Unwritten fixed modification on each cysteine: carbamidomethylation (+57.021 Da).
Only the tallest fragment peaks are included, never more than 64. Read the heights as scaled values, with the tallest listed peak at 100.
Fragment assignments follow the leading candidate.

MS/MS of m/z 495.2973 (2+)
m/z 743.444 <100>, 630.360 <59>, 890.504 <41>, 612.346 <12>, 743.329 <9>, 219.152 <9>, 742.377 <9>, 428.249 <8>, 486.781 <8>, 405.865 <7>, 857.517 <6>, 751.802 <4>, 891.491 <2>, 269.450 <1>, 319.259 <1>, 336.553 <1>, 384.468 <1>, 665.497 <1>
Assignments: no assignments
Proposed sequence: unknown
Measured neutral mass: 988.580 Da

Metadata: The digesting enzyme was trypsin. Source instrument: Q Exactive.